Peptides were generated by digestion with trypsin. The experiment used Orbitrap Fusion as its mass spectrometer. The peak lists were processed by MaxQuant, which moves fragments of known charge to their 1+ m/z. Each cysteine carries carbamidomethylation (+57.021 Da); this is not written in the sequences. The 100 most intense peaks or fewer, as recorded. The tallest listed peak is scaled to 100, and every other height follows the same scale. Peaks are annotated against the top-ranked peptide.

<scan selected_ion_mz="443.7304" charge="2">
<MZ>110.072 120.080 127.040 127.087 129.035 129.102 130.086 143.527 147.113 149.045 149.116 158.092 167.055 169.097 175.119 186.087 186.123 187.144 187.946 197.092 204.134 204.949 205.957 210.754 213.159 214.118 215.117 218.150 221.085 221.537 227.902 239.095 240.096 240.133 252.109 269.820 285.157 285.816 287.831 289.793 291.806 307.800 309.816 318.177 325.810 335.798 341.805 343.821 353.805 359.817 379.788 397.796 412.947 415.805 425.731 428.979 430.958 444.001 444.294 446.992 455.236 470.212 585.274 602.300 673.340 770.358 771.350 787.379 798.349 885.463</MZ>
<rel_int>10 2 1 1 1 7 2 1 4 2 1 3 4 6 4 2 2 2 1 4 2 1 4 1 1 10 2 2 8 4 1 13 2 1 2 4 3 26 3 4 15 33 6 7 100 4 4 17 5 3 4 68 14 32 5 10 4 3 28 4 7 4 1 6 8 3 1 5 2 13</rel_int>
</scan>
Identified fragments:
ion	m/z
y(1)	147.113
y(2)	204.134
y(3)	318.177
y(4)	455.236
y(5)	602.300
y(6)	673.340
y(7)	787.379
b(2)	214.118
b(3)	285.157
y(1)-H2O	129.102
y(1)-NH3	130.086
y(5)-NH3	585.274
y(7)-NH3	770.358
b(2)-NH3	197.092
a(2)	186.123
Imm-H	110.072
Imm-F	120.080
Assignment: VNAFHNGK, 90%
Mods: none
Elemental formula: C39H59N13O11
Error: +0.6 ppm
Explained intensity: 14%
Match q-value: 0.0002
Neutral mass: 885.446 Da
Stretches of unproven order: none